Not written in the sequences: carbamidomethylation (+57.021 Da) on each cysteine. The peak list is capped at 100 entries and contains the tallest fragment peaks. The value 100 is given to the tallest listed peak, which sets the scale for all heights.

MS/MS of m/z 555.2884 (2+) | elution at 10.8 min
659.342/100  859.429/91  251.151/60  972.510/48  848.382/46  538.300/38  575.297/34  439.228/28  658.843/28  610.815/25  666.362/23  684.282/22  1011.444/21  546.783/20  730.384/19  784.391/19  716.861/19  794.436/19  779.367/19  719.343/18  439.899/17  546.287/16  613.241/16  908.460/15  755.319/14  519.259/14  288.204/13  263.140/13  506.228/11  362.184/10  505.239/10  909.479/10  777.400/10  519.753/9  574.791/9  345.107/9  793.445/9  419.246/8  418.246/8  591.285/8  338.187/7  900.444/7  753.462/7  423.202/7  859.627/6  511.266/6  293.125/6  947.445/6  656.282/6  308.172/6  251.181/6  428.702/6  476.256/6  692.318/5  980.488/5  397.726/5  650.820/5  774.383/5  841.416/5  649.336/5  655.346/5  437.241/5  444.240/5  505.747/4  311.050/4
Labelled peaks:
y2 288.204
y5 659.342
y6 730.384
y7 859.429
y8 972.510
b2 251.151
y7-18 841.416
b3-18 362.184
prec-18^2 546.287
prec-17^2 546.783
Rank 1: HLEANQELR
Probability: 0.99
Lower-ranked matches: none close
Modifications: none
Calculated monoisotopic mass: 1108.5625 Da
Share of listed intensity explained: 36%
Bonds covered: 5 of 8
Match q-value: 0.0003
From protein: DnaJ domain protein (MXAN_2049, Q1DAP5)
Position in protein: 260-268
Species: Myxococcus xanthus
Measured neutral mass: 1108.562 Da
Stretches of unproven order: N5-E7, L8-R9
Looks chimeric with: VYEQM(ox)AEPK (2+, m/z 555.76): b2 263.140, y5 591.285, y6 719.343, y7 848.382, y8 1011.444

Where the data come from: Taxonomy: Myxococcus xanthus DK 1622. Sample details: strain: DK1622 background; material: cells. Digested with trypsin. The spectra come from Orbitrap Exploris 480, and fragmentation was by HCD.